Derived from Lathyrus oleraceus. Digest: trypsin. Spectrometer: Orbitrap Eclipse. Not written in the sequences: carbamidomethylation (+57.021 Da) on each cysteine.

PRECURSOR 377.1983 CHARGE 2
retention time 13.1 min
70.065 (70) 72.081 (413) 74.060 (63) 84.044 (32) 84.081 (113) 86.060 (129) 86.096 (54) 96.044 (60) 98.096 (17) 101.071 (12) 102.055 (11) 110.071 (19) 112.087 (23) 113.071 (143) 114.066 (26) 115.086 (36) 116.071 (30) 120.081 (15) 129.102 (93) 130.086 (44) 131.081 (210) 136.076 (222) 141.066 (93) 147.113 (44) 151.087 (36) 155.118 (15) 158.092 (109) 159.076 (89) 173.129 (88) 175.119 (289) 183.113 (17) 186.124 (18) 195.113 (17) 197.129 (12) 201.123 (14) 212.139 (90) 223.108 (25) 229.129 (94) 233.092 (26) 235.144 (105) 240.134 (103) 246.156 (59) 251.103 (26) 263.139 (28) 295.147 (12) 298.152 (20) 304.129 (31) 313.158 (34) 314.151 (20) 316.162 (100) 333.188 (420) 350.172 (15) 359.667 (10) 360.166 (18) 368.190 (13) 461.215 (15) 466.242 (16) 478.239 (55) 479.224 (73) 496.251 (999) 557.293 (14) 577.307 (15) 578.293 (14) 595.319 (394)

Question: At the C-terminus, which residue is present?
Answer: Arginine (R)

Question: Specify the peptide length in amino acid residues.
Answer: It has 7 residues.

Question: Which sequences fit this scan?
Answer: GTVYSAR, probability 99%

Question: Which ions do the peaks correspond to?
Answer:
72.081: imm(V)
74.060: imm(T)
112.087: imm(R-NH3)
131.081: a2
136.076: imm(Y)
141.066: b2-H2O
158.092: y1-NH3
159.076: b2
173.129: TV-CO internal
175.119: y1
183.113: TV-H2O internal
201.123: TV internal
223.108: YS-CO internal
229.129: y2-NH3
233.092: YS-H2O internal
235.144: VY-CO internal
240.134: b3-H2O
246.156: y2
251.103: YS internal
263.139: VY internal
316.162: y3-NH3
333.188: y3
350.172: VYS internal
368.190: prec-H2O^2+
478.239: y4-H2O
479.224: y4-NH3
496.251: y4
577.307: y5-H2O
578.293: y5-NH3
595.319: y5

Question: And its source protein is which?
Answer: DNA gyrase subunit A, chloroplastic/mitochondrial (KIW84_061240, A0A9D4W3W8, Pisum sativum), residues 656 to 662; number of other genes with the same peptide: 1.

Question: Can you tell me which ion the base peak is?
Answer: The ion y4 accounts for m/z 496.251: the last 4 residues (YSAR), charge 1+.

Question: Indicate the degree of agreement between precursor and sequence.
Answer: Calculated m/z 377.1981 implies an error of +0.5 ppm.